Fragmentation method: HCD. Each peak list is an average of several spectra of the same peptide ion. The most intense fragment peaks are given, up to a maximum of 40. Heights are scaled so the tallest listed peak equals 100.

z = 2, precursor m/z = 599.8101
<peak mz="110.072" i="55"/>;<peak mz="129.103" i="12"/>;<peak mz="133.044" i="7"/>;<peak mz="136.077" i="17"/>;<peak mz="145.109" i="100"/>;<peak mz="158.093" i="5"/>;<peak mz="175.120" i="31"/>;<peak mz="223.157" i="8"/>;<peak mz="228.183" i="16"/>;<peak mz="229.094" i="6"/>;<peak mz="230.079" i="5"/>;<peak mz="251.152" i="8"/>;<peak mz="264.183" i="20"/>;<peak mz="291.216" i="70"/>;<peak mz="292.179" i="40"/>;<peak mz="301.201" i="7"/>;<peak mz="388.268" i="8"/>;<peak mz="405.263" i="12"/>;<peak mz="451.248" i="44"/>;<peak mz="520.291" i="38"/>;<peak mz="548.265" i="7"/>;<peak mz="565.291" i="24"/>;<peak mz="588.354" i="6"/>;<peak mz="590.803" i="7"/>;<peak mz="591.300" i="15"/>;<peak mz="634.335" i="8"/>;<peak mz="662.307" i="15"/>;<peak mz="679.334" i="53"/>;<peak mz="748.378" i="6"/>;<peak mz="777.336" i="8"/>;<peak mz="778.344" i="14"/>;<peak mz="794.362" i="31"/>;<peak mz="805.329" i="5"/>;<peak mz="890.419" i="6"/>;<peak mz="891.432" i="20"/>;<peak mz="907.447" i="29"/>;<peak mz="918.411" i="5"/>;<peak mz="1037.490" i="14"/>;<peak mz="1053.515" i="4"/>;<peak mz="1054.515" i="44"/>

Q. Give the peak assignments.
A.
291.216,y1 +K(+144.10)
451.248,y2 +C(+57.02)
565.291,y3 +N
679.334,y4 +N
794.362,y5 +D
907.447,y6 +L
292.179,b1 +(+144.10)-F
405.263,b2 +L
520.291,b3 +D
634.335,b4 +N
748.378,b5 +N
548.265,y3-NH3
662.307,y4-NH3
777.336,y5-NH3
264.183,a1
590.803,prec-H2O^2+
591.300,prec-NH3^2+
229.094,NN internal
230.079,DN internal
133.044,immonium C(cam)
145.109,tag ion

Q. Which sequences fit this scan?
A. (+144.10)-FLDNNC(+57.02)K(+144.10) (almost certain, 99%)

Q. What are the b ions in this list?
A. b1, b2, b3, b4 and b5.

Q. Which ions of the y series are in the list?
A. y1, y2, y3, y4, y5 and y6.